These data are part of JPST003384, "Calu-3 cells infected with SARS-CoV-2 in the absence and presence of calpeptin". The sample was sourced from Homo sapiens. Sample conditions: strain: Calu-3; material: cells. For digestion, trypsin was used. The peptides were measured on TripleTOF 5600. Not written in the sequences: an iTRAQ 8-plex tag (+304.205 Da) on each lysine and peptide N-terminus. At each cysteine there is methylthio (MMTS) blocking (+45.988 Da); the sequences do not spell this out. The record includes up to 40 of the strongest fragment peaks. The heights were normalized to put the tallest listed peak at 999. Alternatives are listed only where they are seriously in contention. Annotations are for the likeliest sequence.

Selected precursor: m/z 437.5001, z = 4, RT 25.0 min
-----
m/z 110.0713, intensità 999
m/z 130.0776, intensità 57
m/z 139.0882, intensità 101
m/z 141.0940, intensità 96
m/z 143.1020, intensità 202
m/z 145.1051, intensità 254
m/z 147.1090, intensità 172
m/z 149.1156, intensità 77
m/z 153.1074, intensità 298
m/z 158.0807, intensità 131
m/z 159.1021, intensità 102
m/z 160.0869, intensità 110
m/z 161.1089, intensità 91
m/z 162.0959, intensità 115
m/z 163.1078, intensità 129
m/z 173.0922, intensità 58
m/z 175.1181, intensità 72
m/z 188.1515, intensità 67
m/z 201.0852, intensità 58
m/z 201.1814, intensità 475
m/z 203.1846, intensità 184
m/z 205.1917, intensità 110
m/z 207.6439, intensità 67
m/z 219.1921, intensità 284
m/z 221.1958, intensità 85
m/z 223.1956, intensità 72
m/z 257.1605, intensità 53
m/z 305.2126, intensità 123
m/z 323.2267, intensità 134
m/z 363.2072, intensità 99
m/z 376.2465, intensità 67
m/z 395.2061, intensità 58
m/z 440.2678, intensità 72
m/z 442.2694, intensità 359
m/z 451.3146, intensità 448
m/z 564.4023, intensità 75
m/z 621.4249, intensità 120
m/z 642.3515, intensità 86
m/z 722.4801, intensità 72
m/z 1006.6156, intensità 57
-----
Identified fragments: y1 at 451.31, y2 at 564.40, y3 at 621.42, y4 at 722.48, b1 at 442.27, b2++ at 257.16, b3 at 642.35, b8+++ at 395.21, imm H at 110.07, cleaved tag at 305.21
Best candidate: HAEM(+15.99)VHTGLK [confident]
Molecular formula: C62[13C]14H127N21[15N]2O21S; Precursor mass error: +0.3 ppm; Share of listed intensity explained: 38%; Bonds covered: 7 of 9; Protein: Adenylyl cyclase-associated protein 1 (CAP1, Q01518); Protein positions: 72-81; Taxon: Homo sapiens; Measured neutral mass: 1745.971 Da; Order not shown by the fragments: M4-H6